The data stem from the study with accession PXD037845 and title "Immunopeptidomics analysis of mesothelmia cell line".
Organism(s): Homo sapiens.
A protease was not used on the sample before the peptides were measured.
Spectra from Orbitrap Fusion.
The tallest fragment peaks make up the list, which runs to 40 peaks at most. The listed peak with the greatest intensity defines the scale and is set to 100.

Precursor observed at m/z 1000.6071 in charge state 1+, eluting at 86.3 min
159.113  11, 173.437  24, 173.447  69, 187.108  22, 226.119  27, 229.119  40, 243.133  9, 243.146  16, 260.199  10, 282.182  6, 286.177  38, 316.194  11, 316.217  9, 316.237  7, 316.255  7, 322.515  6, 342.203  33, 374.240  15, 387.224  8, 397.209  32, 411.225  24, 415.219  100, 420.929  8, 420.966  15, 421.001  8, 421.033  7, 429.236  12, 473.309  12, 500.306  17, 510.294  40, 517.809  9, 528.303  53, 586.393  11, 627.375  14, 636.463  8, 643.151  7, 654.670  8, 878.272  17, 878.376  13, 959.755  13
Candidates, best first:
1. SVVELVNKL [99%]
Mods: none
Molecular formula: C45H81N11O14
Theoretical neutral mass: 999.5964 Da
Precursor error: +3.4 ppm
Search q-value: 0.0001
Measured neutral mass: 999.600 Da
Order not shown by the fragments: S1-V2, K8-L9
Peak assignments:
- 159.113: a2
- 187.108: b2
- 229.119: int VE
- 243.133: int EL
- 243.146: int NK
- 260.199: y2
- 286.177: b3
- 342.203: int VEL
- 374.240: y3
- 387.224: a4
- 397.209: b4-H2O
- 415.219: b4
- 473.309: y4
- 500.306: a5
- 510.294: b5-H2O
- 528.303: b5
- 586.393: y5
- 627.375: b6